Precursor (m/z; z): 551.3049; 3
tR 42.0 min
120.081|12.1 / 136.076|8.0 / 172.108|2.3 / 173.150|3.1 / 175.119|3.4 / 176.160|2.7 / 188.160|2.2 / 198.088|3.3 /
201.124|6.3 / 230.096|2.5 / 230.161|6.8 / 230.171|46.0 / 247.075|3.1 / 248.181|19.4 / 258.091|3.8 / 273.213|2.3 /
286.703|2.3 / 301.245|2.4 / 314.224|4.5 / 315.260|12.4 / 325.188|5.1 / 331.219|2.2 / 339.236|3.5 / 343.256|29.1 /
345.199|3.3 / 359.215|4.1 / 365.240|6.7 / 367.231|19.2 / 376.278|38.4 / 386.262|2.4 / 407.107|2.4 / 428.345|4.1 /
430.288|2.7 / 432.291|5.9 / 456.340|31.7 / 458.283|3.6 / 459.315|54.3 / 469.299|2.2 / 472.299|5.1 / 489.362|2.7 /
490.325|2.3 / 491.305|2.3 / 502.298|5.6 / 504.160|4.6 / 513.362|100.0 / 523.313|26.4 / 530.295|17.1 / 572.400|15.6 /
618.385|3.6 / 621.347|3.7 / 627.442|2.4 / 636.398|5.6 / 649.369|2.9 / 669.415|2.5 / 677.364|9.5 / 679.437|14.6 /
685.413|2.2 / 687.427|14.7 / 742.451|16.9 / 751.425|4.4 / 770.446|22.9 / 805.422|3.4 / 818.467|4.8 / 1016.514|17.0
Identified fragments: {"376.278": "y1 +K(+229.16)", "523.313": "y2 +M(+15.99)", "636.398": "y3 +I", "751.425": "y4 +D", "343.256": "b1 +(+229.16)-L", "456.340": "b2 +L", "513.362": "b3 +G", "770.446": "b5 +PC(+57.02)", "1016.514": "b7 +MD", "459.315": "y2-CH4SO", "572.400": "y3-CH4SO", "618.385": "y3-H2O", "687.427": "y4-CH4SO", "818.467": "y5-CH4SO", "315.260": "a1", "428.345": "a2", "742.451": "a5", "230.096": "int(PC(+57.02)-CO)", "247.075": "int(MD)", "258.091": "int(PC(+57.02))", "407.107": "int(C(+57.02)MD)", "504.160": "int(PC(+57.02)MD)", "230.171": "intact tag"}
Candidates:
#1 (+229.16)-LLGPC(+57.02)MDIM(+15.99)K(+229.16) (prob. 0.99)
Modifications: a TMT 6/10/11-plex tag on the N-terminus, carbamidomethylation on C5, oxidation on M9 and a TMT 6/10/11-plex tag on K10 | Molecular formula: C66[13C]8H128N14[15N]2O19S3 | Precursor mass error: +1.0 ppm | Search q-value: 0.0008 | Organism: Rattus norvegicus | Observed mass: 1650.893 Da | Residues the ladder does not order: P4-C5

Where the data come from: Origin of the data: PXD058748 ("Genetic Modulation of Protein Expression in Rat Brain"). The origin of the sample is Rattus norvegicus. Experimental condition: material: whole brain. The enzyme used for digestion was trypsin. Instrument: Orbitrap Fusion; fragmentation: HCD.